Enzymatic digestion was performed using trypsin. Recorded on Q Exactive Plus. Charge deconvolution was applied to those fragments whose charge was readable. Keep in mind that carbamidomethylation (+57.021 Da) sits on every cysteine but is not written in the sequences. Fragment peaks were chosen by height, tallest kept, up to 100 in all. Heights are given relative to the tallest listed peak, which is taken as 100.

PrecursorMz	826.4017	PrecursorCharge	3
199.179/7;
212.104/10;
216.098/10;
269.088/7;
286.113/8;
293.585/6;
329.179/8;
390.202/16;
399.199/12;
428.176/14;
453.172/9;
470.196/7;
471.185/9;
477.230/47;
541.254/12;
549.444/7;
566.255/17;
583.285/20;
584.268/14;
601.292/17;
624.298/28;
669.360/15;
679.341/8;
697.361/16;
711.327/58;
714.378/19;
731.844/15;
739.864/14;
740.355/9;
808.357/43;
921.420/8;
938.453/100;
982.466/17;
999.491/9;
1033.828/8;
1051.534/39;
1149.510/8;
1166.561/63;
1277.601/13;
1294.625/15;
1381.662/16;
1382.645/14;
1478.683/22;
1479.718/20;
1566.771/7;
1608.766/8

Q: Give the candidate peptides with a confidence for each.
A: GSQTNLLGNNPSQDLINSFSNEK
Est. probability: 99%

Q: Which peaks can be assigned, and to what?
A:
m/z 212.104: internal NP
m/z 216.098: internal SQ
m/z 286.113: internal GNN
m/z 329.179: internal TNL
m/z 390.202: y_3
m/z 399.199: internal LGNN
m/z 428.176: internal PSQD
m/z 470.196: b_5-H2O
m/z 471.185: b_5-NH3
m/z 477.230: y_4
m/z 583.285: b_6-H2O
m/z 584.268: b_6-NH3
m/z 601.292: b_6
m/z 624.298: y_5
m/z 697.361: b_7-NH3
m/z 711.327: y_6
m/z 714.378: b_7
m/z 739.864: y_13²⁺
m/z 808.357: y_7-NH3
m/z 921.420: y_8-NH3
m/z 938.453: y_8
m/z 982.466: b_10-NH3
m/z 999.491: b_10
m/z 1051.534: y_9
m/z 1166.561: y_10
m/z 1277.601: y_11-NH3
m/z 1294.625: y_11
m/z 1381.662: y_12
m/z 1478.683: y_13